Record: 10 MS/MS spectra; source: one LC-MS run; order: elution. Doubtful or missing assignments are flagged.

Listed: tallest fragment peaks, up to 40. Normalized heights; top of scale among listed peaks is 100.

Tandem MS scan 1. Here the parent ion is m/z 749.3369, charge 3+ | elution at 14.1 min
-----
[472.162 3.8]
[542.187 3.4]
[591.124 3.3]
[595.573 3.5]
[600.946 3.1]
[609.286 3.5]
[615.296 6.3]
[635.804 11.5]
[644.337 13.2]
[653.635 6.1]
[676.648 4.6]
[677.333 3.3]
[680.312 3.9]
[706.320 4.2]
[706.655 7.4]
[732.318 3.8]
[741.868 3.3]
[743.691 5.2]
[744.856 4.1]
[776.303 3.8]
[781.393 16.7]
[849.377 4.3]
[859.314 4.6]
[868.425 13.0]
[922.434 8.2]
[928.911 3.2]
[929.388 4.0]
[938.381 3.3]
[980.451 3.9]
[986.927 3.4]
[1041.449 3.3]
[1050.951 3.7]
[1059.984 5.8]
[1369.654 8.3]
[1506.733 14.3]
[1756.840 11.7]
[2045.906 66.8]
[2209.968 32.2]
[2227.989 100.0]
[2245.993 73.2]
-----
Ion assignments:
- y6, 644.34
- y7 +H, 781.39
- y8 +S, 868.43
- y12^2, 635.80
- y13 +V, 1369.65
- y14 +H, 1506.73
- y16 +SY, 1756.84
- y17^2 +S, 922.43
- y18^3 +D, 653.64
- y19 +S, 2045.91
- y20^3 +A, 706.32
- y14-H2O^2, 744.86
- b5-H2O, 472.16
- b8-H2O, 859.31
- b18-NH3^2, 929.39
- b20-H2O^2, 1041.45
- parent, 2245.99
- y20^3 isotope, 706.66
Sequences that fit:
* EASDSSYHVSSEVSHGNTPQK | 90%
Mass error: +0.2 ppm

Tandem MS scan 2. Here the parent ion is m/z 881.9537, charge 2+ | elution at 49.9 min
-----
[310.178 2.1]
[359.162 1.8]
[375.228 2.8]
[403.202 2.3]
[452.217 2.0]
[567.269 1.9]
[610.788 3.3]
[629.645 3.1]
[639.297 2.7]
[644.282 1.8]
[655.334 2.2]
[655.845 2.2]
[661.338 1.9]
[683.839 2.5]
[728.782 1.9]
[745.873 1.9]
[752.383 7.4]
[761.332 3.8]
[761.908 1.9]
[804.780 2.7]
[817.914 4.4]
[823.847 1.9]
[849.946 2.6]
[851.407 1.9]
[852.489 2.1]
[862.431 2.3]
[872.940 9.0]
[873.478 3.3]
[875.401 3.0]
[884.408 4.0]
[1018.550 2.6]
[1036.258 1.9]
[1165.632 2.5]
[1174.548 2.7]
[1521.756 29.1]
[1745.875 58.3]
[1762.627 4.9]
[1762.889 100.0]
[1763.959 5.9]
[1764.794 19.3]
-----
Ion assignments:
- y3 +LSR, 375.23
- y9, 1018.55
- y10 +F, 1165.63
- y12^2 +GS, 655.33
- y14 +PD, 1521.76
- y15^2 +L, 817.91
- y14-H2O^2, 752.38
- parent-H2O^2, 872.94
- parent, 1762.89
Sequences that fit:
* QLPDGSFKEESAVLSR | 90%
Mass error: +1.8 ppm

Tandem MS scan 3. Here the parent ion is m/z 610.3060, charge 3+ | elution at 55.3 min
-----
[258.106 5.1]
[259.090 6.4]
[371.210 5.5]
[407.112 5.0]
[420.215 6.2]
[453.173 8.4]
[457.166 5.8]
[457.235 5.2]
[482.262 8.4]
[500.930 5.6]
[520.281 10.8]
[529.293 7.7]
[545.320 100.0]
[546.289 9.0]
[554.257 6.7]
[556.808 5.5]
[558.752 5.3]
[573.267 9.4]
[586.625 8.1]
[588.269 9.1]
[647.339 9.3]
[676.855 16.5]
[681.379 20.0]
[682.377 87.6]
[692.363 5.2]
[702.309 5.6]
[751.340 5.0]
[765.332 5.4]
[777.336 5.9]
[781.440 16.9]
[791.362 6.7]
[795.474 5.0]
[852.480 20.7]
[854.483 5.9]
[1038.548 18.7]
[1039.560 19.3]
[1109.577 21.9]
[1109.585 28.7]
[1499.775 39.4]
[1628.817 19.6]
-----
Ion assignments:
- y4, 545.32
- y5 +H, 682.38
- y6 +V, 781.44
- y7 +A, 852.48
- y9 +GE, 1038.55
- y10 +A, 1109.59
- y12^2 +DK, 676.86
- y13 +F, 1499.78
- y14 +E, 1628.82
- y15^3 +E, 586.63
- b7, 791.36
- y8-H2O^2, 482.26
- y10-H2O^2, 546.29
- b6-H2O, 702.31
- int. EE, 259.09
- int. WLA, 371.21
- y9 isotope, 1039.56
Sequences that fit:
* AEEFDKAGEAVHWLAR | 99%
Mass error: +3.2 ppm

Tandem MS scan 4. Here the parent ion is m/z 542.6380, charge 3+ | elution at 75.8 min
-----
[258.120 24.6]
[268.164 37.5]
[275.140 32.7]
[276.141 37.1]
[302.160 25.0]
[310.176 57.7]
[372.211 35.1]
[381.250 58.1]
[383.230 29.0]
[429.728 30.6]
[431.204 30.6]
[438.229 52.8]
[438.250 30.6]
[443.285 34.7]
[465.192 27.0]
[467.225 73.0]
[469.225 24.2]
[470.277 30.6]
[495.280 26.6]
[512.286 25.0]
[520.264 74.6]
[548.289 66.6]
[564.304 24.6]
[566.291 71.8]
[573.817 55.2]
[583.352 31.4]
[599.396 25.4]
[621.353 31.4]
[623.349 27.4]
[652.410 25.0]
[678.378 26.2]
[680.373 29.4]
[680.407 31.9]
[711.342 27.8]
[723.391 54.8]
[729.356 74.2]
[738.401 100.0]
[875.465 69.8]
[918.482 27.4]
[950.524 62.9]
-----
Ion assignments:
- y2 +YK, 310.18
- y6, 738.40
- y7 +H, 875.47
- y7^2, 438.23
- b3 +APV, 268.16
- b4 +L, 381.25
- b9^2, 495.28
- int. HTVE, 467.23
- int. VLAW, 470.28
- int. PVLAWI, 680.41
Sequences that fit:
* APVLAWIHTVEVYK | 90%
Mass error: -3.4 ppm

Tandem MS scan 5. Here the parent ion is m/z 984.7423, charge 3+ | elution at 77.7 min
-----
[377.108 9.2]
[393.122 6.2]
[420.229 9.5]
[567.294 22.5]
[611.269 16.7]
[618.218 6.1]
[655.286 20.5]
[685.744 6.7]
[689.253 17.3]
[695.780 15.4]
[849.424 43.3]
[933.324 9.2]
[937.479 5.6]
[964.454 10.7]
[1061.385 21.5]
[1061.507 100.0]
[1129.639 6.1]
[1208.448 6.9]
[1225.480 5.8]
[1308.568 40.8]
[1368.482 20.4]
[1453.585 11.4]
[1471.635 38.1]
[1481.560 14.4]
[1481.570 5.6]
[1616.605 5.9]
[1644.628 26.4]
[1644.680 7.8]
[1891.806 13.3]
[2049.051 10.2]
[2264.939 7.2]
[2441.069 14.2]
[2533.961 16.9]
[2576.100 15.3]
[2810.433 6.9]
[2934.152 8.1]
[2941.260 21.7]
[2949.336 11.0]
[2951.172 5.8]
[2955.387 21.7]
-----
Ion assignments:
- y3 +LC[Carbamidomethyl]K, 420.23
- y4 +F, 567.29
- y7 +PGQ, 849.42
- y8 +D, 964.45
- y9 +P, 1061.51
- y10^2 +C[Carbamidomethyl], 611.27
- y11 +S, 1308.57
- y12 +Y, 1471.64
- y15 +FC[Carbamidomethyl]I, 1891.81
- y22, 2576.10
- b3 +TDC[Carbamidomethyl], 377.11
- b6 +PSG, 618.22
- b7 +A, 689.25
- b9 +DE, 933.32
- b10 +Q, 1061.39
- b11 +F, 1208.45
- b12 +C[Carbamidomethyl], 1368.48
- b13 +I, 1481.57
- b14 +Y, 1644.63
Sequences that fit:
* TDC[Carbamidomethyl]PSGADEQFC[Carbamidomethyl]IYSC[Carbamidomethyl]PDPGQFLC[Carbamidomethyl]K | 99%
Mass error: +6.1 ppm

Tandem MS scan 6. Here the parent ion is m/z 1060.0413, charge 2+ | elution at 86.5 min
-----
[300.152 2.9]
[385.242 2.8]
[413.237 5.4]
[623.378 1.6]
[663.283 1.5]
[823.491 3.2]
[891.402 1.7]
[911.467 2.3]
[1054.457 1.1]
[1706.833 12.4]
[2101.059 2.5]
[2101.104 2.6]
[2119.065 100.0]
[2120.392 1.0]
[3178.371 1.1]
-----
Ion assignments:
- y5, 663.28
- y7 +EV, 891.40
- y8 +Y, 1054.46
- y14, 1706.83
- b3 +IGE, 300.15
- b4 +I, 413.24
- b6 +PI, 623.38
- b8 +SI, 823.49
- a4, 385.24
- parent, 2119.07
Sequences that fit:
* IGEIPISIELYEVEEEEK | 90%
Mass error: +2.9 ppm

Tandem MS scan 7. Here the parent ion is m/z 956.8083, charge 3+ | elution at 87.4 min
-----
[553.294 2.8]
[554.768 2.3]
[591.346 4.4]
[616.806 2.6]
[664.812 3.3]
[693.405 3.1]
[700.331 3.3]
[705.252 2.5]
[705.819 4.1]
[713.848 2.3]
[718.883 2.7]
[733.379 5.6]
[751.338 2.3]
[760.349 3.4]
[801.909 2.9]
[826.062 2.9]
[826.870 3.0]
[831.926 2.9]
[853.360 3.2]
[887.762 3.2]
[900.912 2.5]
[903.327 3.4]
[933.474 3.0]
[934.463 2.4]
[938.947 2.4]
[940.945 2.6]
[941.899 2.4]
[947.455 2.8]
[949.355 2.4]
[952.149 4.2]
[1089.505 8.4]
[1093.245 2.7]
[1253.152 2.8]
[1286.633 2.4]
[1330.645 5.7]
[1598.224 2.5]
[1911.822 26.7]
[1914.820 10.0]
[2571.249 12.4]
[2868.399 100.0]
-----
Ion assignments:
- y6, 733.38
- y8 +AE, 933.47
- y11^2 +EAV, 616.81
- y15^2, 801.91
- y24, 2571.25
- b6, 591.35
- parent, 2868.40
Sequences that fit:
* LPSPPVTPGMEC[Carbamidomethyl]SGIIEAVAEDVTDRK | 60%

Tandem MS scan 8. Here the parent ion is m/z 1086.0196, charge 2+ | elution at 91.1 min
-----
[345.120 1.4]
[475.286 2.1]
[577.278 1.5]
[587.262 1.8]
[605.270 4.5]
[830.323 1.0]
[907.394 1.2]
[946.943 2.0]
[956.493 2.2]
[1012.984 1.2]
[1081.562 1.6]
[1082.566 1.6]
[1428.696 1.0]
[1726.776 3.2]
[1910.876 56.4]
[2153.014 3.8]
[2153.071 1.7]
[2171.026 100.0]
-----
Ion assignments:
- y4, 475.29
- y9, 1081.56
- y14, 1726.78
- y15^2 +S, 907.39
- y16 +P, 1910.88
- b5, 605.27
- y16-H2O^2, 946.94
- b5-H2O, 587.26
- a5, 577.28
- parent, 2171.03
- int. PSC[Carbamidomethyl], 345.12
- y9 isotope, 1082.57
Sequences that fit:
* FLPSC[Carbamidomethyl]PDC[Carbamidomethyl]LTMNFISQLK | 90%
Mass error: -0.7 ppm

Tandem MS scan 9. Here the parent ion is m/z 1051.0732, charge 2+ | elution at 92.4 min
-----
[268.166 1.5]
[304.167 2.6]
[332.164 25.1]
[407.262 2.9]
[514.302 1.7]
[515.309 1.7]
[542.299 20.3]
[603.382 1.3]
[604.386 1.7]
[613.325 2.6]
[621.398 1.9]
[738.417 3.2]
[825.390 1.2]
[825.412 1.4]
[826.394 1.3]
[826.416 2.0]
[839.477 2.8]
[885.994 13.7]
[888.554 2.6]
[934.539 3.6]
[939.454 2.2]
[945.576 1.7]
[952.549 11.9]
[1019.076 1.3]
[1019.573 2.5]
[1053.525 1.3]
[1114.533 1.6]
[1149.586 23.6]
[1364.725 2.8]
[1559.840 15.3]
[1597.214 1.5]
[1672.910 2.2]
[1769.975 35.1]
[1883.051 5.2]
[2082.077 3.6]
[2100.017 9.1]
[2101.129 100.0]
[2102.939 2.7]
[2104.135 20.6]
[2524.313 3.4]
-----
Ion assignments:
- y3 +LFK, 407.26
- y14, 1559.84
- y15 +L, 1672.91
- y16 +P, 1769.98
- y17 +I, 1883.05
- b3 +M[Oxidation]AI, 332.16
- b5 +PL, 542.30
- b3-CH4SO, 268.17
- a3, 304.17
- a5, 514.30
- parent-CH4SO^2, 1019.08
- parent, 2101.13
- parent-CH4SO^2 isotope, 1019.57
Sequences that fit:
* M[Oxidation]AIPLPQEGLSNALDKLFK | 90%
Mass error: +1.4 ppm

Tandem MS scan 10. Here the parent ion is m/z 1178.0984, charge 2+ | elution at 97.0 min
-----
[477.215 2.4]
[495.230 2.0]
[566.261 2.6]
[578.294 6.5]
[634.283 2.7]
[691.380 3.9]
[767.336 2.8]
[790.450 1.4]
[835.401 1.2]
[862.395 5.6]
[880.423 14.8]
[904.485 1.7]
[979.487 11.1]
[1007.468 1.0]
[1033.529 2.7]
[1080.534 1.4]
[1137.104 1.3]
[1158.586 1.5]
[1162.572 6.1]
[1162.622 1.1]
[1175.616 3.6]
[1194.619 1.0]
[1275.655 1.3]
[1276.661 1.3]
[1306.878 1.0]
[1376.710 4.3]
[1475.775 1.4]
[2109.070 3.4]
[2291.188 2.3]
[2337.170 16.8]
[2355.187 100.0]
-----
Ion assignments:
- y5, 578.29
- y6 +I, 691.38
- y7 +V, 790.45
- y8 +N, 904.49
- y9 +E, 1033.53
- y10 +E, 1162.57
- y11 +I, 1275.66
- y12 +T, 1376.71
- y13 +V, 1475.78
- y19, 2109.07
- b4, 495.23
- b5 +A, 566.26
- b7 +SN, 767.34
- b8 +L, 880.42
- b9 +V, 979.49
- b10 +T, 1080.53
- b4-H2O, 477.22
- b11-H2O, 1175.62
- parent, 2355.19
- y11 isotope, 1276.66
Sequences that fit:
* VFTM[Oxidation]ASNLVTIEENVIC[Carbamidomethyl]SALK | 99%
Mass error: -1.7 ppm

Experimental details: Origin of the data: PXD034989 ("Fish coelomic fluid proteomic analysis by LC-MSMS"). Proteolytic enzyme: trypsin. Acquisition was done on timsTOF Pro.